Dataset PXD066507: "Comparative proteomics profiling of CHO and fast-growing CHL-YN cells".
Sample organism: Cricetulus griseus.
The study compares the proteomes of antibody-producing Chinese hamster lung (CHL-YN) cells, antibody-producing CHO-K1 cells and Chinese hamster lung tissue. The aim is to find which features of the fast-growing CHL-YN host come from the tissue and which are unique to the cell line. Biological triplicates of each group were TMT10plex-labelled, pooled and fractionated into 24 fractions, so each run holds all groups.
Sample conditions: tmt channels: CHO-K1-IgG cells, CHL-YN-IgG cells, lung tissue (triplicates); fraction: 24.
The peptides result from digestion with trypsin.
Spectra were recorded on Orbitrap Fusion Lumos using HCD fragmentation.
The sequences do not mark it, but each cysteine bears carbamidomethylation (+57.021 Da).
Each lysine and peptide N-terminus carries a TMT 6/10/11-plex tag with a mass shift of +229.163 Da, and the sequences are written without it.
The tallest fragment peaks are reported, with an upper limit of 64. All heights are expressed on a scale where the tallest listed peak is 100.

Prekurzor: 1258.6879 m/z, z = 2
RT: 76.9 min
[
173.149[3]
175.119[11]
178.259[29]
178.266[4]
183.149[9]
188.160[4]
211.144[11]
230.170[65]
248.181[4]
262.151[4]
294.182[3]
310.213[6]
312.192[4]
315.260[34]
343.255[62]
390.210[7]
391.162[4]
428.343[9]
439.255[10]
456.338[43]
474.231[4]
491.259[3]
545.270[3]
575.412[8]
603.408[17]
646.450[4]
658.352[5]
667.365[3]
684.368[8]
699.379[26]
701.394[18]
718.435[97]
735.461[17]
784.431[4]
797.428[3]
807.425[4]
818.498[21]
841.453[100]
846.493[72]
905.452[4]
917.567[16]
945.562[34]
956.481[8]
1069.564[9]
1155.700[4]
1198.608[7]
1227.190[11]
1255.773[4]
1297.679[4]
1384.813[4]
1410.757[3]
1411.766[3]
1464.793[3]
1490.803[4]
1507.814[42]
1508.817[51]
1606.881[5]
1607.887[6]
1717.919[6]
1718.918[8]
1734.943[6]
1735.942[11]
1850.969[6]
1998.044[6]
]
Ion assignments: y1 +R = 175.119, y2 +S = 262.151, y3 +Q = 390.210, y4 +T = 491.259, y6 +PL = 701.394, y8 +GM(+15.99) = 905.452, b1 +L = 343.255, b2 +L = 456.338, b3 +F = 603.408, b4 +D = 718.435, b5 +Q = 846.493, b6 +V = 945.562, b8 +PL = 1155.700, y4-NH3 = 474.231, y6-NH3 = 684.368, y7-CH4SO = 784.431, y8-CH4SO = 841.453, y9-CH4SO = 956.481, y10-CH4SO = 1069.564, y11-CH4SO = 1198.608, y12-CH4SO = 1297.679, y13-CH4SO = 1410.757, y14-CH4SO = 1507.814, y15-CH4SO = 1606.881, y16-CH4SO = 1734.943, a1 = 315.260, a2 = 428.343, a3 = 575.412, a5 = 818.498, a6 = 917.567, internal PL-CO = 183.149, internal PL = 211.144, internal PLT-H2O = 294.182, internal VPL = 310.213, internal PLT = 312.192, internal FDQ = 391.162, internal PLVE = 439.255, internal PLVEID = 667.365, cleaved tag = 230.170, y13-CH4SO M+1 = 1411.766, y14-CH4SO M+1 = 1508.817, y15-CH4SO M+1 = 1607.887, y16-CH4SO M+1 = 1735.942
Proposed peptides:
  LLFDQVPLVEIDGM(+15.99)PLTQSR, 99%
Mods: oxidation on M14; Error: +2.1 ppm; Backbone bonds with an ion: 13 of 19; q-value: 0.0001; Measured neutral mass: 2515.361 Da; Order not fixed by the main ion series: P7-L8, V9-D12, G13-M14, P15-L16